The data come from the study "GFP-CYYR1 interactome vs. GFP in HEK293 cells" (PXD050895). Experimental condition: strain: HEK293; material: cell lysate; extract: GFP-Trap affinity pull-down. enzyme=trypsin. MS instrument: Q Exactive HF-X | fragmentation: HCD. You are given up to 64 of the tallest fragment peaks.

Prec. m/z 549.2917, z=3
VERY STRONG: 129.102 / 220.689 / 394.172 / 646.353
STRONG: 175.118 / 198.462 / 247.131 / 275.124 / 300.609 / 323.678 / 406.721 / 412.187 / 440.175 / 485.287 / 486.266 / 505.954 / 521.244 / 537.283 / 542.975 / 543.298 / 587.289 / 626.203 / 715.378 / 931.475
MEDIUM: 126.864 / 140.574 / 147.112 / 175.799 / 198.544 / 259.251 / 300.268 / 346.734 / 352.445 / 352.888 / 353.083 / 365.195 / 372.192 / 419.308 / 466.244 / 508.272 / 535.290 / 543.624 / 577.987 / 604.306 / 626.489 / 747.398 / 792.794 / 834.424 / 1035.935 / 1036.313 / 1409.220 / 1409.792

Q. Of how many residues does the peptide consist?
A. The peptide is 15 residues long.

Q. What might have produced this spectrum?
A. TNRTNKPSTPTTATR
Confidence in the match: 99%
Other candidates: none

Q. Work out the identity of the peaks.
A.
mz,ion
175.118,y1
323.678,y6^2
365.195,y7-18^2
372.192,b3
406.721,b7^2
466.244,y9^2
587.289,b5
646.353,y6
715.378,b6
747.398,y7
834.424,y8
931.475,y9

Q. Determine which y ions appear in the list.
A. y1, y6, y7, y8 and y9.

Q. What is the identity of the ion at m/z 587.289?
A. Peak m/z 587.289 -> b5: the first 5 residues (TNRTN), charge 1+.

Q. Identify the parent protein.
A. Spastin (SPAST, Q9UBP0), residues 295 to 309.

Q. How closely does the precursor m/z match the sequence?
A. The m/z should be 549.2921 in theory, so the error is -0.7 ppm.